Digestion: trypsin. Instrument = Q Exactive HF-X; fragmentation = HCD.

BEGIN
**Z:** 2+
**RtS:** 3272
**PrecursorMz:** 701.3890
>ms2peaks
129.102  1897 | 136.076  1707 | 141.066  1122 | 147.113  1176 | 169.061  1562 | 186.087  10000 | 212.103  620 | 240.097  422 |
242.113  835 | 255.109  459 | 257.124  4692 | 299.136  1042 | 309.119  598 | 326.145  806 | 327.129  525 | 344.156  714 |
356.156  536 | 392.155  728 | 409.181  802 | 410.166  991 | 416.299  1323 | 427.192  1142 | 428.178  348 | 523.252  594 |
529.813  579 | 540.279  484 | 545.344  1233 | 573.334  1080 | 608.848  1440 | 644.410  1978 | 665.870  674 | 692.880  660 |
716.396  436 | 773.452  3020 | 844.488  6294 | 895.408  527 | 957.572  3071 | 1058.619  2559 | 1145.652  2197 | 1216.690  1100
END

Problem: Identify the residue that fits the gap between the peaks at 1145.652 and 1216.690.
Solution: Observed difference: 71.038. Matching residue: alanine (A). Residue mass: 71.037.

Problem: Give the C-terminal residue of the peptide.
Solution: K, lysine.

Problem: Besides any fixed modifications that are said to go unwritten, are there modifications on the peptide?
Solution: No reportable modification.

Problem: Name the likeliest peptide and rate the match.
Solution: ANASTLAEVERLK - 99%

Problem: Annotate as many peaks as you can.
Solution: 147.113 [y1] | 416.299 [y3] | 545.344 [y4] | 644.410 [y5] | 773.452 [y6] | 844.488 [y7] | 957.572 [y8] | 1058.619 [y9] | 529.813 [y9 2+] | 1145.652 [y10] | 573.334 [y10 2+] | 1216.690 [y11] | 608.848 [y11 2+] | 665.870 [y12 2+] | 186.087 [b2] | 257.124 [b3] | 344.156 [b4] | 129.102 [y1-H2O] | 169.061 [b2-NH3] | 240.097 [b3-NH3] | 326.145 [b4-H2O] | 327.129 [b4-NH3] | 427.192 [b5-H2O] | 428.178 [b5-NH3] | 540.279 [b6-H2O] | 692.880 [precursor-NH3 2+]